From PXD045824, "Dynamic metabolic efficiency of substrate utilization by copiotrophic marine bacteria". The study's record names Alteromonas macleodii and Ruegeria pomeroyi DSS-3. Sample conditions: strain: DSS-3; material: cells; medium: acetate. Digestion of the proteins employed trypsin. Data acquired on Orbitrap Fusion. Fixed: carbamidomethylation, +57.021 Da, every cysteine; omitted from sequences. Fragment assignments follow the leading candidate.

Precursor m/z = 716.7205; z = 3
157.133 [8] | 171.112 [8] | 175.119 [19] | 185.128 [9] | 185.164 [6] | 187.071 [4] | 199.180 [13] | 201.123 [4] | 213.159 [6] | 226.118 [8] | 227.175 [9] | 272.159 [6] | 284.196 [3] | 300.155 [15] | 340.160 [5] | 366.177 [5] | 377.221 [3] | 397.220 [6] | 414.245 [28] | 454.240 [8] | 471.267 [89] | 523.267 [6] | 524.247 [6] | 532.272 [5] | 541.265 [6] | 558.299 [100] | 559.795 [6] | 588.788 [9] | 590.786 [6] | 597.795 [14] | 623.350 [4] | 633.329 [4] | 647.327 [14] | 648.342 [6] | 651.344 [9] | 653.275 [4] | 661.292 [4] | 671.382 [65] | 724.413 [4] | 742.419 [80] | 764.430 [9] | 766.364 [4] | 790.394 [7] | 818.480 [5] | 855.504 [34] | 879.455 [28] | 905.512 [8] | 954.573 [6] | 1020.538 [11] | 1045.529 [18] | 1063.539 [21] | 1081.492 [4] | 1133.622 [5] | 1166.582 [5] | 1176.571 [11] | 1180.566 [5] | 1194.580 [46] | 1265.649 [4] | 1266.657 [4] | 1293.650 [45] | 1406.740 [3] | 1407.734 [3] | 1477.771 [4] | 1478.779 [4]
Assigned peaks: y1+ +R = 175.119, y4+ +PAA = 414.245, y5+ +G = 471.267, y6+ +S = 558.299, y7+ +L = 671.382, y8+ +A = 742.419, y9+ +I = 855.504, y10+ +V = 954.573, b2+ +LL = 227.175, b6+ = 651.344, b7+ +L = 764.430, b8+ +D = 879.455, b10+ +PS = 1063.539, b10++ = 532.272, b11+ +M = 1194.580, b11++ = 597.795, b12+ +V = 1293.650, b12++ = 647.327, b13+ +I = 1406.740, b14+ +A = 1477.771, y4-NH3+ = 397.220, y5-NH3+ = 454.240, y8-H2O+ = 724.413, b6-H2O+ = 633.329, b10-H2O+ = 1045.529, b10-H2O++ = 523.267, b11-H2O+ = 1176.571, b11-H2O++ = 588.788, a2+ = 199.180, a6+ = 623.350, a11+ = 1166.582, a12+ = 1265.649, int. IA-CO = 157.133, int. IA = 185.128, int. VI-CO = 185.164, int. LS = 201.123, int. VI = 213.159, int. GPA = 226.118, int. ALS = 272.159, int. VIA = 284.196, int. HLD = 366.177, a12+ 13C = 1266.657, b13+ 13C = 1407.734, b14+ 13C = 1478.779
Likeliest peptide: LLETGHLDPSMVIALSGPAAR
Confidence: very strong, 99%
Next best: nothing close
Modified residues: none
Chemical formula: C94H158N26O29S
Monoisotopic mass: 2147.1409 Da
Error: -0.6 ppm
Matched intensity: 86%
Cleavages seen: 13 of 20
Protein: Na(+)-translocating NADH-quinone reductase subunit A (nqrA, Q5LLJ1)
Location: 251-271
Species: Ruegeria pomeroyi
Residues the ladder does not order: E3-H6, P9-S10, P18-A20